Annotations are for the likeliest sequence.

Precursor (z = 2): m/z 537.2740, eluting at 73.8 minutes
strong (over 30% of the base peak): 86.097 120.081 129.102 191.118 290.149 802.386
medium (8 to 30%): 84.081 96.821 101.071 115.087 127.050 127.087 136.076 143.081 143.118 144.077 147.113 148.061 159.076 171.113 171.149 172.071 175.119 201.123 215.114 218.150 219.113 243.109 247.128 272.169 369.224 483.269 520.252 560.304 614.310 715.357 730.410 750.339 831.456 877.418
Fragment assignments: y1 (175.119) | y2 (272.169) | y3 (369.224) | y4 (483.269) | y5 (614.310) | y6 (715.357) | b2 (159.076) | b8 (802.386) | immonium L/I (86.097)
Possible identities:
#1 TGISTMNPPR | confident, 99%
Modified residues: none; Molecular formula: C44H76N14O15S; Calculated mass: 1072.5335 Da; Backbone bonds with an ion: 7 of 9; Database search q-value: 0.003; Cleavage: one end was not made by the enzyme

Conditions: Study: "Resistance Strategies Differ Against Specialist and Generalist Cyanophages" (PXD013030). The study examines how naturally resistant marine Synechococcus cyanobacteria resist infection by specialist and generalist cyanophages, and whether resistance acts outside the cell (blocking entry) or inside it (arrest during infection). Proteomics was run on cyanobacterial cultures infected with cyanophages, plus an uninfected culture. Proteolysis was carried out with trypsin. The spectra come from Q Exactive, and fragmentation was by HCD.